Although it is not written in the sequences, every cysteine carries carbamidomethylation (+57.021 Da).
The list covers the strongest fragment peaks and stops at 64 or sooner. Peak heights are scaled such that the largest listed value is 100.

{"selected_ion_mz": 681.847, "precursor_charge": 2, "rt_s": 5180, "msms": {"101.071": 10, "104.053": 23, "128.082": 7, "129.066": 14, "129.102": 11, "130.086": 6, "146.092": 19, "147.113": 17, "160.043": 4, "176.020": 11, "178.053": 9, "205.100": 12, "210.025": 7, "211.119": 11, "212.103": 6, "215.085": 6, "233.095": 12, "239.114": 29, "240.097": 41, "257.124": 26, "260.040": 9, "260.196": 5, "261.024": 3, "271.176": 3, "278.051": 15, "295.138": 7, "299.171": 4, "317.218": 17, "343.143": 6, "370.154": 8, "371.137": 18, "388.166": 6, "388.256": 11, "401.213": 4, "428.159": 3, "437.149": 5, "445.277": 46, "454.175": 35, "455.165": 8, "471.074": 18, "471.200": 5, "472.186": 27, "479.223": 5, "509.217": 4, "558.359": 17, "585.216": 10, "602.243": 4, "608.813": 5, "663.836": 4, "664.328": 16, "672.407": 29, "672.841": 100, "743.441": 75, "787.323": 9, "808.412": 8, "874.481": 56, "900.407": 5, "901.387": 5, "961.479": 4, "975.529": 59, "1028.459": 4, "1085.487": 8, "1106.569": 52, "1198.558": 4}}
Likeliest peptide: QQMTMANIGAGLK - confident
PTMs: none
Chemical formula: C56H99N17O18S2
Intensity explained: 76%
Cleavages seen: 11 of 12
Protein match: Outer membrane porin F (oprF, P13794)
Residues: 132-144
Observed mass: 1361.679 Da
Peak assignments: 672.841 precursor-H2O²⁺, 743.441 y8, 975.529 y10, 874.481 y9, 1106.569 y11, 445.277 y5, 240.097 b2-NH3, 672.407 y7, 239.114 b2-H2O, 472.186 b4-NH3, 257.124 b2, 104.053 immonium M, 371.137 b3-NH3, 558.359 y6, 147.113 y1, 317.218 y3, 129.066 int(GA), 233.095 int(MT), 205.100 int(MT-CO), 388.256 y4, 129.102 y1-H2O, 101.071 a1, 787.323 b7-H2O, 1085.487 b11-H2O, 370.154 b3-H2O, 130.086 y1-NH3, 215.085 int(MT-H2O), 388.166 b3, 260.196 y2, 608.813 y12-H2O²⁺, 471.200 b4-H2O, 900.407 b8-H2O, 901.387 b8-NH3, 1028.459 b10-H2O, 299.171 int(ANI), 602.243 b5-H2O

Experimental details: The sample comes from Pseudomonas aeruginosa PAO1. Enzyme used for proteolysis: trypsin. MS used: Q Exactive.